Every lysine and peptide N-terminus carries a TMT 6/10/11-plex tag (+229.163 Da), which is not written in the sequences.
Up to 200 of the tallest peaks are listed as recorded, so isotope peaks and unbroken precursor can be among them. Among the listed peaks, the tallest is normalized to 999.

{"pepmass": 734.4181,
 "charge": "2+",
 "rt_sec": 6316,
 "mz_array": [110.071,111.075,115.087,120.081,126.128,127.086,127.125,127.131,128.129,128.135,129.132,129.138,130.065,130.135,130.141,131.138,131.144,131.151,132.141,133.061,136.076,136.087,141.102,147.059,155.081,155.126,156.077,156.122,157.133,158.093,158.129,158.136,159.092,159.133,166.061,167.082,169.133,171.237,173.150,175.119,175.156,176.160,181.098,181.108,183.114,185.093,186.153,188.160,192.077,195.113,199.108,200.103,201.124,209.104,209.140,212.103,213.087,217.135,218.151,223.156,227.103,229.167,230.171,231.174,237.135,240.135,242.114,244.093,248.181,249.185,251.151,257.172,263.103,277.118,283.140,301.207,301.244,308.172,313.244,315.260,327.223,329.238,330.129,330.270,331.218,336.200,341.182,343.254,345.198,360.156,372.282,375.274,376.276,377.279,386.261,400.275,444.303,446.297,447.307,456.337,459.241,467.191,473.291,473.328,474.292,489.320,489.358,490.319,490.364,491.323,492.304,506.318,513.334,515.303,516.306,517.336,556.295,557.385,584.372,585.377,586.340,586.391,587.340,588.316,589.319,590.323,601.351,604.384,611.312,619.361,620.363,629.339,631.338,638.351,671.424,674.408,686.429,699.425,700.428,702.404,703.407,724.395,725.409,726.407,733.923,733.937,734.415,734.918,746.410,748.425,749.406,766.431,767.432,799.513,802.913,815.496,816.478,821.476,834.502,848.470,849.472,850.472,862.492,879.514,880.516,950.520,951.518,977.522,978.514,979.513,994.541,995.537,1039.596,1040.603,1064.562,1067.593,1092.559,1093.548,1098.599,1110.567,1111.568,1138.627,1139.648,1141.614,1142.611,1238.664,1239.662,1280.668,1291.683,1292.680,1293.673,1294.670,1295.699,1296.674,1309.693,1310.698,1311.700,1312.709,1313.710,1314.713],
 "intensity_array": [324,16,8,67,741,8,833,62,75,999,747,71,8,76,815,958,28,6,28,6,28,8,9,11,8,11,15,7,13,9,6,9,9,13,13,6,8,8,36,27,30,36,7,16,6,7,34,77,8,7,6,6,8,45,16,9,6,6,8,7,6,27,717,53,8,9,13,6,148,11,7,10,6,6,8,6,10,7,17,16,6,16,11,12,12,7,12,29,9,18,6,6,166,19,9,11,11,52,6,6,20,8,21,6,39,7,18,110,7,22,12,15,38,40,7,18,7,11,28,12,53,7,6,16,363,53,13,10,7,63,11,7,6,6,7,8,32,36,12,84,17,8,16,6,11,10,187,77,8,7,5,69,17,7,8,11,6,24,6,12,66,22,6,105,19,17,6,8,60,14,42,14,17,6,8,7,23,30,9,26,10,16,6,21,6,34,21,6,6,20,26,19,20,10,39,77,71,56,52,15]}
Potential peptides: {"PFDLFENK": "very high"}
Bonds covered: 7 of 7; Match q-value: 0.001; Neutral mass: 1466.822 Da; Cleavage: one end was not made by the enzyme
Ions assigned: 120.08 (immonium F) | 126.13 (reporter) | 127.13 (reporter) | 127.13 (reporter) | 128.13 (reporter) | 128.14 (reporter) | 129.13 (reporter) | 129.14 (reporter) | 130.14 (reporter) | 130.14 (reporter) | 131.14 (reporter) | 131.14 (reporter) | 131.15 (reporter) | 132.14 (reporter isotope) | 230.17 (intact tag) | 231.17 (intact tag isotope) | 327.22 (b1) | 376.28 (y1) | 377.28 (y1 isotope) | 446.30 (a2) | 473.29 (y2-NH3) | 474.29 (b2) | 490.32 (y2) | 491.32 (y2 isotope) | 589.32 (b3) | 590.32 (b3 isotope) | 601.35 (y3-H2O) | 619.36 (y3) | 620.36 (y3 isotope) | 674.41 (a4) | 702.40 (b4) | 703.41 (b4 isotope) | 725.41 (p-H2O(2+)) | 734.42 (p(2+)) | 734.92 (p(2+) isotope) | 748.43 (y4-H2O) | 749.41 (y4-NH3) | 766.43 (y4) | 767.43 (y4 isotope) | 821.48 (a5) | 849.47 (b5) | 850.47 (b5 isotope) | 862.49 (y5-NH3) | 879.51 (y5) | 880.52 (y5 isotope) | 950.52 (a6) | 951.52 (a6 isotope) | 977.52 (y6-NH3) | 978.51 (b6) | 979.51 (b6 isotope) | 994.54 (y6) | 995.54 (y6 isotope) | 1064.56 (a7) | 1092.56 (b7) | 1141.61 (y7) | 1142.61 (y7 isotope)

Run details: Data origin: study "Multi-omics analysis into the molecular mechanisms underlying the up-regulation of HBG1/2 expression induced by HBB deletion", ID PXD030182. The sample originates from Homo sapiens. Protease for the digest: trypsin. The spectra come from LTQ Orbitrap, and fragmentation was by HCD.